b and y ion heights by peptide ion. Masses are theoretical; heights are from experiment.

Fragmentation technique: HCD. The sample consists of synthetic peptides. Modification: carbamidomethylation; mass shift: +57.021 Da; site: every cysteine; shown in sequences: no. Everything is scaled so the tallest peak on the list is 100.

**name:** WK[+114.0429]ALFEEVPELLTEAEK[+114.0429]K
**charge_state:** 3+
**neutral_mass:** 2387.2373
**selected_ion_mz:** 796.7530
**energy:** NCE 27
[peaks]
147.113:2 y1
389.251:5 y2
429.224:4 b2
445.232:4 b6(2+)
466.756:2 y7(2+)
500.262:4 b3
509.753:11 b7(2+)
518.293:5 y3
523.298:2 y8(2+)
559.287:5 b8(2+)
589.330:11 y4
607.814:3 b9(2+)
613.346:6 b4
636.346:100 y10(2+)
672.335:6 b10(2+)
685.880:7 y11(2+)
718.373:15 y5
728.877:5 b11(2+)
760.414:7 b5
785.419:4 b12(2+)
819.421:37 y6
835.943:1 b13(2+)
889.457:11 b6
900.464:2 b14(2+)
932.505:27 y7
980.517:3 y16(2+)
1018.499:42 b7
1045.589:11 y8
1117.568:56 b8
1174.631:6 y9
1271.684:51 y10
1343.663:5 b10

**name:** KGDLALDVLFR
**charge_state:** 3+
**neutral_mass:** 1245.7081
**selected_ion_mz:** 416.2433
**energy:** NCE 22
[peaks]
175.119:6 y1
218.139:8 y3(2+)
243.140:2 b5(2+)
267.674:9 y4(2+)
299.682:4 b6(2+)
301.151:3 b3
322.187:55 y2
325.187:2 y5(2+)
357.195:5 b7(2+)
381.729:4 y6(2+)
406.729:1 b8(2+)
414.235:14 b4
435.271:100 y3
485.272:89 b5
534.340:39 y4
598.356:24 b6
649.367:67 y5
713.383:75 b7
762.451:7 y6
812.451:21 b8

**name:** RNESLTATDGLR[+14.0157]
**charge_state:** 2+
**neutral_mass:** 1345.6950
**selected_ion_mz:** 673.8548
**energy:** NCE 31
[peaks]
189.135:27 y1
271.151:2 b2
359.240:100 y3
400.194:10 b3
523.249:2 b10(2+)
575.315:1 y5
600.310:2 b5
646.352:9 y6
701.358:2 b6
747.400:5 y7
772.395:1 b7
860.484:2 y8
873.442:2 b8
947.516:12 y9
988.469:81 b9
1045.491:11 b10
1076.558:4 y10
1158.575:16 b11
1190.601:11 y11

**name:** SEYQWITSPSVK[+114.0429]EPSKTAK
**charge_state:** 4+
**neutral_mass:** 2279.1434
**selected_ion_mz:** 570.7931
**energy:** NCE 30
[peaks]
147.113:5 y1
217.082:22 b2
218.150:3 y2
316.192:4 y6(2+)
319.198:4 y3
380.145:7 b3
429.242:28 y11(3+)
447.293:1 y4
458.253:3 y12(3+)
501.783:4 y8(2+)
508.204:13 b4
534.325:2 y5
551.317:9 y9(2+)
594.833:16 y10(2+)
631.377:16 y6
634.342:9 y16(3+)
643.359:100 y11(2+)
686.875:29 y12(2+)
694.283:23 b5
737.399:48 y13(2+)
760.420:9 y7
793.941:9 y14(2+)
807.367:3 b6
886.981:10 y15(2+)
1002.558:8 y8
1188.658:2 y10

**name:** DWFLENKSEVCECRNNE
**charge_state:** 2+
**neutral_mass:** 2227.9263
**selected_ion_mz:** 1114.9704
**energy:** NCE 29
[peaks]
302.114:100 b2
449.182:91 b3
532.247:13 y4
562.266:22 b4
691.309:22 b5
692.278:30 y5
712.798:9 y11(2+)
769.820:22 y12(2+)
805.352:9 b6
821.321:13 y6
834.341:22 y13(2+)
890.883:48 y14(2+)
927.401:9 b14(2+)
964.417:48 y15(2+)
981.351:52 y7
984.422:9 b15(2+)
1020.479:13 b8
1041.444:17 b16(2+)
1057.457:52 y16(2+)
1080.420:26 y8
1149.521:9 b9
1209.462:30 y9
1248.589:9 b10
1296.494:57 y10
1424.589:13 y11
1538.632:9 y12